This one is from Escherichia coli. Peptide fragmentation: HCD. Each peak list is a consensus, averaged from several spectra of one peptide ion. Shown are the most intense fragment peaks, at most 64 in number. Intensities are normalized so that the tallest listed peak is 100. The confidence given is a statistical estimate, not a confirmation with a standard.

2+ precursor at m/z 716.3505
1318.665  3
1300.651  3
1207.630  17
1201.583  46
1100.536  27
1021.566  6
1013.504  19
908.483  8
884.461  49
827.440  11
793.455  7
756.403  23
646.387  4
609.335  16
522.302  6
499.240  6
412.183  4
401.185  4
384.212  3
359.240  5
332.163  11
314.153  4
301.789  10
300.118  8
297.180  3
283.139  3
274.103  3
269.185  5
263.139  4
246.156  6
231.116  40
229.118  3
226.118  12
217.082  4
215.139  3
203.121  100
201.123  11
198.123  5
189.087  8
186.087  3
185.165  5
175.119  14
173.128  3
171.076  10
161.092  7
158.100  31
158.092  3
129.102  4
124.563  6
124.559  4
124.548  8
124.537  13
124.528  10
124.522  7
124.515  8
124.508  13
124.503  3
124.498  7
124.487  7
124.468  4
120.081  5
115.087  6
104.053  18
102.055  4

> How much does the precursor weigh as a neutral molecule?
Taking the proton mass 1.00728 off the m/z and then multiplying by 2 gives 1430.686 Da.

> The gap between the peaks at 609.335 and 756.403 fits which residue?
For a gap of 147.068, the match is phenylalanine (F), with residue mass 147.068.

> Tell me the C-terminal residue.
Arginine, i.e. R.

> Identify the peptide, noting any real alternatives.
MVTSEGAFSYLAR [99%]

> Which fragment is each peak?
E immonium 102.055 | M immonium 104.053 | F immonium 120.081 | y1-NH3 158.092 | TS-CO internal 161.092 | TS-H2O internal 171.076 | VT-CO internal 173.128 | y1 175.119 | TS internal 189.087 | VT internal 201.123 | a2 203.121 | SE internal 217.082 | b2 231.116 | y2 246.156 | SEG internal 274.103 | b3-H2O 314.153 | b3 332.163 | y3 359.240 | b4-H2O 401.185 | y4 522.302 | y5 609.335 | y6 756.403 | y7 827.440 | y8 884.461 | y9 1013.504 | y10 1100.536 | y11 1201.583 | y12 1300.651

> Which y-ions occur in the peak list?
y1, y2, y3, y4, y5, y6, y7, y8, y9, y10, y11 and y12.

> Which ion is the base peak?
The m/z 203.121 peak is a2, meaning the first 2 residues (MV), charge 1+, minus CO.

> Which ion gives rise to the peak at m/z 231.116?
The ion at m/z 231.116 is b2, corresponding to the first 2 residues (MV), charge 1+.